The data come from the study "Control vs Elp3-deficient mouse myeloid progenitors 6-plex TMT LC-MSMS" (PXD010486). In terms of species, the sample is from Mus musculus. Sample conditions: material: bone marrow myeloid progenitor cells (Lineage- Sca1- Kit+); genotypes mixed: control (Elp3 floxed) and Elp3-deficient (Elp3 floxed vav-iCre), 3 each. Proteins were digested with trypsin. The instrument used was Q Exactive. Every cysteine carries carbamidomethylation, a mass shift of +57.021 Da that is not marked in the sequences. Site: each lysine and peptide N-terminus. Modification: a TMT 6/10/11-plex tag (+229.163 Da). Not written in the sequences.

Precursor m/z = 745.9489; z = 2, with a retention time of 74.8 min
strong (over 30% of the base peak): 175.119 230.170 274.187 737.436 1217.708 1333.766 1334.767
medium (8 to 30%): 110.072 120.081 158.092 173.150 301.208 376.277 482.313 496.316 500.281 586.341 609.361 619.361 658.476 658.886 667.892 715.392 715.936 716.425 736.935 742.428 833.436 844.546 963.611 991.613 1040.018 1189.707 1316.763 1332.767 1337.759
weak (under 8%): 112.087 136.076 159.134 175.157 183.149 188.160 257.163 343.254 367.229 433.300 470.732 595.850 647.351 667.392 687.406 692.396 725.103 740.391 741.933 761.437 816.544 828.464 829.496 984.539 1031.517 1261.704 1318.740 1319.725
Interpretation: AKWFPEVR
Posterior probability: 98%
PTMs: only the fixed ones
Molecular formula: C66[13C]8H113N15[15N]2O15
Mass error: +1.4 ppm
Bonds covered: 6 of 7
Protein's organism: Mus musculus
Residues the ladder does not order: P5-E6
Fragment annotation: 112.09 -> imm. R-NH3; 120.08 -> imm. F; 158.09 -> y1-NH3; 175.12 -> y1; 230.17 -> whole tag; 257.16 -> y2-NH3; 274.19 -> y2; 301.21 -> b1; 496.32 -> b4++; 500.28 -> y4; 595.85 -> y7++; 609.36 -> b6++; 647.35 -> y5; 658.48 -> b2; 658.89 -> b7++; 736.94 -> parent-H2O++; 737.44 -> parent-NH3++; 816.54 -> a3; 833.44 -> y6; 844.55 -> b3; 991.61 -> b4; 1217.71 -> b6; 1316.76 -> b7